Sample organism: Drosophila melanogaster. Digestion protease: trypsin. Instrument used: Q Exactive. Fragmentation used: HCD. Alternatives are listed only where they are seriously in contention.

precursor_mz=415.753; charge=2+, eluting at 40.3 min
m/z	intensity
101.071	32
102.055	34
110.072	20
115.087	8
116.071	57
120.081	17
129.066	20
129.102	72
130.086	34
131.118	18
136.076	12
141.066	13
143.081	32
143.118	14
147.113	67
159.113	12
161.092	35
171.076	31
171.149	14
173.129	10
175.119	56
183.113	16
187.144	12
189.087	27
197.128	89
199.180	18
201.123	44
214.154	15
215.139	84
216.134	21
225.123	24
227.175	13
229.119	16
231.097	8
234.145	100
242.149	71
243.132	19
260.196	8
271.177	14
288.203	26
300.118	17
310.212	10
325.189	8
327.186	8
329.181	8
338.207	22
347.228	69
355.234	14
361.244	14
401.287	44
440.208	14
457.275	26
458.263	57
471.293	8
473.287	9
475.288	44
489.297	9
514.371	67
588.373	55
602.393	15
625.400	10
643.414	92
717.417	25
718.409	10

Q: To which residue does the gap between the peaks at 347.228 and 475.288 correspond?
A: Observed difference: 128.060. Matching residue: glutamine (Q). Residue mass: 128.059.

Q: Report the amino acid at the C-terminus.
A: Lysine, written K.

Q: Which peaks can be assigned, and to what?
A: Q immonium (101.071); a1 (102.055); y1-H2O (129.102); y1-NH3 (130.086); y1 (147.113); a2 (215.139); y2-H2O (216.134); b2-H2O (225.123); y2 (234.145); b2 (243.132); int QIS (329.181); b3-H2O (338.207); y3 (347.228); int LLQ (355.234); y4-H2O (457.275); y4-NH3 (458.263); y4 (475.288); y5 (588.373)

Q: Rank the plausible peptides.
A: ELLQISK
Posterior probability: 99%

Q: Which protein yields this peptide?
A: FGFR1 oncogene partner 2 homolog (Fgop2, Q9VM65), residues 176 to 182.